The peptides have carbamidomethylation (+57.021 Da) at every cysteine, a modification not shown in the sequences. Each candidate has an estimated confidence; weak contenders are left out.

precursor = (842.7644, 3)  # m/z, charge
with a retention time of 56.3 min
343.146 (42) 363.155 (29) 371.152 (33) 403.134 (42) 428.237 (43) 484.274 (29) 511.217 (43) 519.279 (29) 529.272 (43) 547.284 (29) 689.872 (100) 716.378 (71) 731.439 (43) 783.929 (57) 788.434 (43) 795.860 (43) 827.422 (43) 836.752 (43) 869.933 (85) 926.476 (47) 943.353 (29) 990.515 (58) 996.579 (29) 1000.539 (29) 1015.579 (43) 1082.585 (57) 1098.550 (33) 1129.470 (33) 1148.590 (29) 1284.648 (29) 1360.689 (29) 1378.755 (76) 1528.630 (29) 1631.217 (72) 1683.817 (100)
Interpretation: FSQALQLGDSTPPFLAHPNVQMK
ID confidence: highly likely, 90%
Formula: C114H176N30O33S | Matched intensity: 42% | Bonds covered: 7 of 22 | Protein: Adhesion G protein-coupled receptor F5 (Adgrf5, G5E8Q8) | Protein positions: 831-853 | Measured neutral mass: 2525.271 Da
Matched peaks:
519.279	y_9++
529.272	b_5-H2O
547.284	b_5
689.872	y_12++
716.378	y_6
788.434	b_7
836.752	prec-H2O+++
869.933	y_16++
926.476	y_17++
990.515	y_18++
1082.585	y_20++
1378.755	y_12

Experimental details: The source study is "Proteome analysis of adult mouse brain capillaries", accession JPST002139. Sample species: Mus musculus. The study sets up a method to isolate brain capillaries from a single mouse brain for proteomic analysis of the blood-brain barrier. This deposit holds the adult mouse data: brain capillary fractions and whole brain lysates, later compared with neonatal capillary fractions. Sample details: time: adult. Cleaved with trypsin. Data were collected on TripleTOF 5600.